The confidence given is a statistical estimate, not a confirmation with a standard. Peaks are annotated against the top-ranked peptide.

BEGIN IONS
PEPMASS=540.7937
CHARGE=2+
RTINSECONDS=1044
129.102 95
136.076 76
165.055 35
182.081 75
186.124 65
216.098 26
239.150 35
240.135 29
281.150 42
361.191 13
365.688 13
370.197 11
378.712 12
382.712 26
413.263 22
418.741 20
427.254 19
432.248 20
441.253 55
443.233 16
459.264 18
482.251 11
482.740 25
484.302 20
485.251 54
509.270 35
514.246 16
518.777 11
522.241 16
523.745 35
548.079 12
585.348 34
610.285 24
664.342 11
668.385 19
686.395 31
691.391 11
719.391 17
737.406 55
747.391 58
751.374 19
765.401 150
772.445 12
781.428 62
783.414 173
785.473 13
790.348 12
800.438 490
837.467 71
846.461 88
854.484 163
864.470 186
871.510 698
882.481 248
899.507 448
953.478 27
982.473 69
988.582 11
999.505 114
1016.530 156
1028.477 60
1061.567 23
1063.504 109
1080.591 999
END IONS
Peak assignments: {"871.510": "a8", "800.438": "b7", "899.507": "b8", "882.481": "b8-NH3", "783.414": "b7-NH3", "136.076": "imm(Y)", "182.081": "y1", "441.253": "b8-H2O++", "281.150": "y2", "585.348": "b5", "686.395": "b6", "413.263": "b3", "484.302": "b4", "668.385": "b6-H2O", "772.445": "a7"}
Interpretation: RKQATTNVY (prob. 99%)
PTMs: none | Molecular formula: C46H77N15O15 | Theoretical neutral mass: 1079.5724 Da | Error: +0.5 ppm | Explained intensity: 43% | Bonds covered: 6 of 8 | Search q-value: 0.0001 | Species: Homo sapiens

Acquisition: The analysed material came from Homo sapiens. Peptides analyzed as is, no protease digest. Tandem mass spectra were obtained on Orbitrap Ascend.